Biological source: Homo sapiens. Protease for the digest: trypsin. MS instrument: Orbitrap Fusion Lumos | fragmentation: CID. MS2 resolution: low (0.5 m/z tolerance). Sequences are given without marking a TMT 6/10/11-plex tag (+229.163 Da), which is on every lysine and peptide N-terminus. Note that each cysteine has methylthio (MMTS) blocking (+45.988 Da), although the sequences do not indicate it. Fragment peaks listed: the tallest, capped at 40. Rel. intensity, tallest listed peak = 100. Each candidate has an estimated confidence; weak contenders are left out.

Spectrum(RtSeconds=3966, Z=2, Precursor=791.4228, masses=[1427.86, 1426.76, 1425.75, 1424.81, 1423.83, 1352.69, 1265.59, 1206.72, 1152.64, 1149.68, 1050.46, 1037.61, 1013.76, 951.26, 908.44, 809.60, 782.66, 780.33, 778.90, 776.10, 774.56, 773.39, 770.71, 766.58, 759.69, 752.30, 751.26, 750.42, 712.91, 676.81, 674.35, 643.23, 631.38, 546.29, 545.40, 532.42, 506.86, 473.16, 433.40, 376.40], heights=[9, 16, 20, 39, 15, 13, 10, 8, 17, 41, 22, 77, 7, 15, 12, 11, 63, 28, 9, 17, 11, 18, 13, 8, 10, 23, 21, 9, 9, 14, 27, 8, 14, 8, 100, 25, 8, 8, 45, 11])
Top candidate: SLDEQCVVGK [very high]
Calculated monoisotopic mass: 1580.8308 Da; Error: +0.2 ppm; Explained intensity: 62%; Protein: Phospholipid scramblase 1 (PLSCR1, O15162); Residues whose order the peaks leave open: none
Fragment ions: 376.40 is y1 | 433.40 is y2 | 532.42 is y3 | 631.38 is y4 | 780.33 is y5 | 908.44 is y6 | 1037.61 is y7 | 1152.64 is y8 | 1265.59 is y9 | 545.40 is b3 | 674.35 is b4 | 951.26 is b6 | 1050.46 is b7 | 1149.68 is b8 | 1206.72 is b9 | 782.66 is precursor-H2O^2 | 546.29 is b3+i